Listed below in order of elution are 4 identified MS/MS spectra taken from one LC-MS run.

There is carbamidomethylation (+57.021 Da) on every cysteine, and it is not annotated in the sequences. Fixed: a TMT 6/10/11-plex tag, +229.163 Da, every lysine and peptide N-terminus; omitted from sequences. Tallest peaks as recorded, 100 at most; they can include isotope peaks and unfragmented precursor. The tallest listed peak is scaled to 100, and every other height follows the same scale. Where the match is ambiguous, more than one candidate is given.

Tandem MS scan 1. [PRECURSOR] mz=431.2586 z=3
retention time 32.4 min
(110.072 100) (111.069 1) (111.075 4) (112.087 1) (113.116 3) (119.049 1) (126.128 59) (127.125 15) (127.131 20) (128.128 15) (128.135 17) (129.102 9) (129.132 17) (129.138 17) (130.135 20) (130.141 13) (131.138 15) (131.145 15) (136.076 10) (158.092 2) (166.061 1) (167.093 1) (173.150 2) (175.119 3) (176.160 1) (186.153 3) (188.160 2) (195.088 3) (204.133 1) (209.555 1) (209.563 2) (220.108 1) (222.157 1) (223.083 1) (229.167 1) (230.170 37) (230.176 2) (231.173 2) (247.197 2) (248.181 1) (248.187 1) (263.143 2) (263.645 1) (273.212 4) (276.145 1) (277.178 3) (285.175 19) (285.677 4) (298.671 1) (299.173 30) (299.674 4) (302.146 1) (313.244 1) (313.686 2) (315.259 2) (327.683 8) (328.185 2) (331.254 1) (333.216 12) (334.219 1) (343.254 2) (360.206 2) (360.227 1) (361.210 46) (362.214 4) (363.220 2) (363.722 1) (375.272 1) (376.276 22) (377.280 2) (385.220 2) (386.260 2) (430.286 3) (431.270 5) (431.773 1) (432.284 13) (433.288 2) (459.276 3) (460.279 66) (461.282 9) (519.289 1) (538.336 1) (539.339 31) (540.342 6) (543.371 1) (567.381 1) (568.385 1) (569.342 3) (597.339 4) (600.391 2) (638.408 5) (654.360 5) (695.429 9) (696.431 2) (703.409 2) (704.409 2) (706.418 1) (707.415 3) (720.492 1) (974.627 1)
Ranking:
* MVHGVYK | 99%
Annotation: 110.072 imm H, 111.075 imm H 13C, 126.128 reporter, 127.125 reporter, 127.131 reporter, 128.128 reporter, 128.135 reporter, 129.132 reporter, 129.138 reporter, 130.135 reporter, 130.141 reporter, 131.138 reporter, 131.145 reporter, 136.076 imm Y, 167.093 int HG-CO, 195.088 int HG, 230.170 cleaved tag, 231.173 cleaved tag 13C, 299.173 b3++, 299.674 b3++ 13C, 327.683 b4++, 328.185 b4++ 13C, 333.216 a1, 334.219 a1 13C, 361.210 b1, 362.214 b1 13C, 363.220 b1 13C2, 376.276 y1, 377.280 y1 13C, 460.279 b2, 461.282 b2 13C, 539.339 y2, 540.342 y2 13C, 569.342 a3, 597.339 b3, 638.408 y3, 654.360 b4, 695.429 y4, 696.431 y4 13C

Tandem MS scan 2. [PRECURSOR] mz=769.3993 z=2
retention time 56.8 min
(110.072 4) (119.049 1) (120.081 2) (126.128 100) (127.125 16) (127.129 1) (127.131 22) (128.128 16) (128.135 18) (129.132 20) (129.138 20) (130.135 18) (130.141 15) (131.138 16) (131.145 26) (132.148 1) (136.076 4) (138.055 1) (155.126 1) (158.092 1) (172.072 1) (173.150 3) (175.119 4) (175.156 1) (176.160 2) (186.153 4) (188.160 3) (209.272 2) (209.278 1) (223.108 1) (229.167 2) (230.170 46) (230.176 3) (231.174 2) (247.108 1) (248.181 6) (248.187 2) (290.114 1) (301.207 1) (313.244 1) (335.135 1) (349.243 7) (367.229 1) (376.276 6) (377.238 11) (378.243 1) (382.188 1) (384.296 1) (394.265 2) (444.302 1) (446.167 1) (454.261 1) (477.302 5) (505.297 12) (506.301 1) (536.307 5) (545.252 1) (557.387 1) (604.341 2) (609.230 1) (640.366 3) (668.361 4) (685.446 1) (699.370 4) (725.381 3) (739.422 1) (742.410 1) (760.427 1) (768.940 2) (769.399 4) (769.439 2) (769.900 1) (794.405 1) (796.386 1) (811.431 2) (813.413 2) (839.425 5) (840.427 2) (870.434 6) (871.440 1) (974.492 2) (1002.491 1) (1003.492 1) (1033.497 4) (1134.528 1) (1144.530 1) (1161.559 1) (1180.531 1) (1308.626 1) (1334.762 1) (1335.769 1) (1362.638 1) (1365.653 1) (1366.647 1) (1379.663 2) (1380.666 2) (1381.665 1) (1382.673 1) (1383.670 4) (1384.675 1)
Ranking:
* FQYGNYCK | 99%
Annotation: 120.081 imm F, 126.128 reporter, 127.125 reporter, 127.129 reporter, 127.131 reporter, 128.128 reporter, 128.135 reporter, 129.132 reporter, 129.138 reporter, 130.135 reporter, 130.141 reporter, 131.138 reporter, 131.145 reporter, 132.148 reporter 13C, 136.076 imm Y, 230.170 cleaved tag, 231.174 cleaved tag 13C, 335.135 int YGN, 349.243 a1, 376.276 y1, 377.238 b1, 378.243 b1 13C, 477.302 a2, 505.297 b2, 506.301 b2 13C, 536.307 y2, 640.366 a3, 668.361 b3, 699.370 y3, 725.381 b4, 769.399 precursor++, 769.900 precursor++ 13C, 796.386 y4-NH3, 811.431 a5, 813.413 y4, 839.425 b5, 840.427 b5 13C, 870.434 y5, 871.440 y5 13C, 974.492 a6, 1002.491 b6, 1003.492 b6 13C, 1033.497 y6, 1161.559 y7

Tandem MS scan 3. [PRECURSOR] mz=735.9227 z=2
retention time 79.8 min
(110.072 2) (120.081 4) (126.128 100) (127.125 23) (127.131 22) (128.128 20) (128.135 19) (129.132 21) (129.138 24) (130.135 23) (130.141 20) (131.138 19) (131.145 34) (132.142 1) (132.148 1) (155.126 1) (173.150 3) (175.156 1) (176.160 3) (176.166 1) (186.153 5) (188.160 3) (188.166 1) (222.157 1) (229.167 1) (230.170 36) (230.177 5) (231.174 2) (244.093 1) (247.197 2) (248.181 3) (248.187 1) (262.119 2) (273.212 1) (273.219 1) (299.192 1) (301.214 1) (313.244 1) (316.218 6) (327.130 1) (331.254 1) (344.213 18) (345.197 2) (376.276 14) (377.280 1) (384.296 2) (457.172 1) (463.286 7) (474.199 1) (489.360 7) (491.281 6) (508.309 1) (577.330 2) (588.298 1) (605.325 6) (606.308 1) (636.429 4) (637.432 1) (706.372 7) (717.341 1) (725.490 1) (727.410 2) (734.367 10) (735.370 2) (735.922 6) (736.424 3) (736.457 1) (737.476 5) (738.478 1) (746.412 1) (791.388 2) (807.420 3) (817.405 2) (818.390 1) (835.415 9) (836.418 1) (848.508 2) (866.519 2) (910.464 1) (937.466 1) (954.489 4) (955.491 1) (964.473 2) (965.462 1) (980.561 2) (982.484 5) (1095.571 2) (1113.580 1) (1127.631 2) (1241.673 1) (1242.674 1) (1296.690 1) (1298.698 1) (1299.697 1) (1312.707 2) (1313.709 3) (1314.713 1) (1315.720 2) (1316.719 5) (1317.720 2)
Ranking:
* NFNETFLK | 99%
Annotation: 120.081 imm F, 126.128 reporter, 127.125 reporter, 127.131 reporter, 128.128 reporter, 128.135 reporter, 129.132 reporter, 129.138 reporter, 130.135 reporter, 130.141 reporter, 131.138 reporter, 131.145 reporter, 132.142 reporter 13C, 132.148 reporter 13C, 230.170 cleaved tag, 231.174 cleaved tag 13C, 244.093 int NE, 262.119 int FN, 316.218 a1, 344.213 b1, 376.276 y1, 377.280 y1 13C, 463.286 a2, 489.360 y2, 491.281 b2, 577.330 a3, 588.298 b3-NH3, 605.325 b3, 636.429 y3, 637.432 y3 13C, 717.341 b4-NH3, 727.410 precursor-NH3++, 735.922 precursor++, 736.424 precursor++ 13C, 807.420 a5, 817.405 b5-H2O, 818.390 b5-NH3, 835.415 b5, 836.418 b5 13C, 848.508 y5-H2O, 866.519 y5, 954.489 a6, 955.491 a6 13C, 964.473 b6-H2O, 965.462 b6-NH3, 980.561 y6, 982.484 b6, 1095.571 b7, 1127.631 y7

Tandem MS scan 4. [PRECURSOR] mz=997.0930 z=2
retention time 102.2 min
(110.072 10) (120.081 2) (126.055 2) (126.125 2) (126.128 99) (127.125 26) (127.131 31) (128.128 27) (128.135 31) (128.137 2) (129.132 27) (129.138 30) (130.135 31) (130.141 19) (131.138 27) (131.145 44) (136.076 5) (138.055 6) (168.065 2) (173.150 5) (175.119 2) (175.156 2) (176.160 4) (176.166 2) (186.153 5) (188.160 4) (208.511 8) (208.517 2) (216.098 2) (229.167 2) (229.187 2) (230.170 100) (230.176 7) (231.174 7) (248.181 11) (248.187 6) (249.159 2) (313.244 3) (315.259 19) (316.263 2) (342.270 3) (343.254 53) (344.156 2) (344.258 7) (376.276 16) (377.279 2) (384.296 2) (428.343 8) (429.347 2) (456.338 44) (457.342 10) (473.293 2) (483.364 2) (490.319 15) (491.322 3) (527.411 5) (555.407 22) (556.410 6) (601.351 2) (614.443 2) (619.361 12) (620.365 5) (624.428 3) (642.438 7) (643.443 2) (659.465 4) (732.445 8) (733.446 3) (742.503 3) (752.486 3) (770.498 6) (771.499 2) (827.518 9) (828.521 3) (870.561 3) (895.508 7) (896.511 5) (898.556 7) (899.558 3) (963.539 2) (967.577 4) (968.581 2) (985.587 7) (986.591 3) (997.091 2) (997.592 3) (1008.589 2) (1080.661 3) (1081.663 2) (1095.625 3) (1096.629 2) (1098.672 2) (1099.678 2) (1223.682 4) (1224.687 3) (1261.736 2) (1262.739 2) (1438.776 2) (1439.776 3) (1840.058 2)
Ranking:
* LLVSQGASIYIENK | 99%
Annotation: 126.125 reporter, 126.128 reporter, 127.125 reporter, 127.131 reporter, 128.128 reporter, 128.135 reporter, 128.137 reporter, 129.132 reporter, 129.138 reporter, 130.135 reporter, 130.141 reporter, 131.138 reporter, 131.145 reporter, 136.076 imm Y, 216.098 int SQ, 230.170 cleaved tag, 231.174 cleaved tag 13C, 315.259 a1, 316.263 a1 13C, 343.254 b1, 344.156 int SQGA, 344.258 b1 13C, 376.276 y1, 377.279 y1 13C, 428.343 a2, 429.347 a2 13C, 456.338 b2, 457.342 b2 13C, 473.293 y2-NH3, 490.319 y2, 491.322 y2 13C, 527.411 a3, 555.407 b3, 556.410 b3 13C, 601.351 y3-H2O, 614.443 a4, 619.361 y3, 620.365 y3 13C, 624.428 b4-H2O, 642.438 b4, 643.443 b4 13C, 732.445 y4, 733.446 y4 13C, 742.503 a5, 752.486 b5-H2O, 770.498 b5, 771.499 b5 13C, 827.518 b6, 828.521 b6 13C, 870.561 a7, 895.508 y5, 896.511 y5 13C, 898.556 b7, 899.558 b7 13C, 967.577 b8-H2O, 968.581 b8-H2O 13C, 985.587 b8, 986.591 b8 13C, 997.091 precursor++, 997.592 precursor++ 13C, 1008.589 y6, 1080.661 b9-H2O, 1081.663 b9-H2O 13C, 1095.625 y7, 1096.629 y7 13C, 1098.672 b9, 1099.678 b9 13C, 1223.682 y9, 1224.687 y9 13C, 1261.736 b10, 1262.739 b10 13C, 1438.776 y11, 1439.776 y11 13C

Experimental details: Sample from Homo sapiens. Sample details: run type: fraction series; material: cells; fraction: 6. Proteins were proteolysed with trypsin. Instrument used: Q Exactive HF. Fragmentation used: HCD.